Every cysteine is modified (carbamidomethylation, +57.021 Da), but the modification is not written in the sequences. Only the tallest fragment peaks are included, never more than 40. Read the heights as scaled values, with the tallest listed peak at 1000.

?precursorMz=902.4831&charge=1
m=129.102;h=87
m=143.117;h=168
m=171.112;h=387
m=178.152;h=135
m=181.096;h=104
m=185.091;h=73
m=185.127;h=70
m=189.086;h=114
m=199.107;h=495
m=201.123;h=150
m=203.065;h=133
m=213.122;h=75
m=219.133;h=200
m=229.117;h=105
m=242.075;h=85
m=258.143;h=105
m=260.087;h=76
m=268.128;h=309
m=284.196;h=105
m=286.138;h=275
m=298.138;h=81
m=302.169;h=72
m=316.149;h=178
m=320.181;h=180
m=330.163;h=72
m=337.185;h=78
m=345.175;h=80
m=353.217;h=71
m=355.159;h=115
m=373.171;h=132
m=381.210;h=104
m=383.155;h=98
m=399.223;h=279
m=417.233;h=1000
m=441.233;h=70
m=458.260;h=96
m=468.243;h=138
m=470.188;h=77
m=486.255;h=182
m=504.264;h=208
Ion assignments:
y2 219.133
y3 320.181
y4 417.233
y5 504.264
b2 171.112
b3 284.196
b4 399.223
b5 486.255
y2-H2O 201.123
y3-H2O 302.169
b4-H2O 381.210
b5-H2O 468.243
a2 143.117
a5 458.260
internal PT-H2O 181.096
internal SP 185.091
internal TS 189.086
internal PT 199.107
internal DS 203.065
internal LD 229.117
internal SPT-H2O 268.128
internal SPT 286.138
internal LDS-H2O 298.138
internal LDS 316.149
internal SPTS 373.171
Suggested sequence: GLLDSPTSI
Confidence: 99%
Monoisotopic mass: 901.4757 Da
Error: +0.2 ppm
Explained intensity: 80%
Bond coverage: 6 of 8
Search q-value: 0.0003
Source protein: mRNA decay activator protein ZFP36L1 (ZFP36L1, Q07352)
Location: 218-226
Order taken from the database: G1-L2, S8-I9

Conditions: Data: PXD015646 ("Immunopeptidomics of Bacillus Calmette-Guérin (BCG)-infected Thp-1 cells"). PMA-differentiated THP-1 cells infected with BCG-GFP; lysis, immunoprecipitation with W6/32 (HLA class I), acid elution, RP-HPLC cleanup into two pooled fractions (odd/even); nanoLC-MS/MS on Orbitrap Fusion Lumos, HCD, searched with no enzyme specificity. Sample conditions: organism: Homo sapiens infected with Mycobacterium bovis BCG; strain: THP-1; material: macrophage-like cells (PMA-differentiated); treatment: infection with BCG-GFP; extract: HLA class I-bound peptides (W6/32 immunoprecipitation); fraction: pooled odd HPLC fractions. Keep in mind that nobody digested this sample with a protease before measuring it. Spectra were acquired on Orbitrap Fusion Lumos.